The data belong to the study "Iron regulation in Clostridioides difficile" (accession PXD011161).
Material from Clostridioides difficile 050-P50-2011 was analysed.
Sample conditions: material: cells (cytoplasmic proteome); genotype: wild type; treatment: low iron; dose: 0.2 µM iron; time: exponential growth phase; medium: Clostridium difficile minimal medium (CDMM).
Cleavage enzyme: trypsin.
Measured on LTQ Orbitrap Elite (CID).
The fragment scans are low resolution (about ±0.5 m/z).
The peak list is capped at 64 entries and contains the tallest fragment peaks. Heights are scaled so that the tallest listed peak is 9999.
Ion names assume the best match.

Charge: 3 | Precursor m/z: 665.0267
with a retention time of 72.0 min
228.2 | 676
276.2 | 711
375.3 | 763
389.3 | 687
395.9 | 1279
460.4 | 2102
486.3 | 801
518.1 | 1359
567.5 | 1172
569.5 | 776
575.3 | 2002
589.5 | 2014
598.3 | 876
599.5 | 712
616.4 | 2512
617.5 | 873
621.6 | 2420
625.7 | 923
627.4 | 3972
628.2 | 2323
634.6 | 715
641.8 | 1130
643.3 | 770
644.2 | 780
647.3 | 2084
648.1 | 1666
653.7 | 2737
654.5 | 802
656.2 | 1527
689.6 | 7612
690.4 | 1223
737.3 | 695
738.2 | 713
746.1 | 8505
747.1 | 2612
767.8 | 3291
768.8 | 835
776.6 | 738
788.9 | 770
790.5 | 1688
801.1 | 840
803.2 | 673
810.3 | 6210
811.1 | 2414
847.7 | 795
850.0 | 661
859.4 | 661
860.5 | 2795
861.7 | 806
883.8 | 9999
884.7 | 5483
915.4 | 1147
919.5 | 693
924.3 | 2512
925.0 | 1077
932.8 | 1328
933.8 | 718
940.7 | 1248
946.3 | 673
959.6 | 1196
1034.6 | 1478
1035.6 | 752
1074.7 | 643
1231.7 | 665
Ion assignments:
276.2  y2 +EK
389.3  y3 +I
460.4  y4 +A
575.3  y5 +D
790.5  y7 +SK
395.9  y7^2
919.5  y8 +E
1034.6  y9 +D
518.1  y9^2
567.5  y10^2 +V
689.6  y12^2 +PF
746.1  y13^2 +L
810.3  y14^2 +K
883.8  y15^2 +F
589.5  y15^3
940.7  y16^2 +N
627.4  y16^3
228.2  b2 +LN
375.3  b3 +F
616.4  b5 +KL
860.5  b7 +PF
959.6  b8 +V
1074.7  b9 +D
767.8  b13^2
803.2  b14^2 +A
859.4  b15^2 +I
924.3  b16^2 +E
801.1  y14-H2O^2
486.3  b4-NH3
599.5  b5-NH3
617.5  b5 isotope
861.7  b7 isotope
1035.6  y9 isotope
First choice: LNFKLPFVDESKDAIEK
How sure: 99%
Modified residues: none | Theoretical neutral mass: 1992.0568 Da | Mass error: +0.7 ppm | Explained intensity: 64% | Backbone bonds with an ion: 14 of 16 | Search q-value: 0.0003 | Stretches of unproven order: P6-F7, S11-K12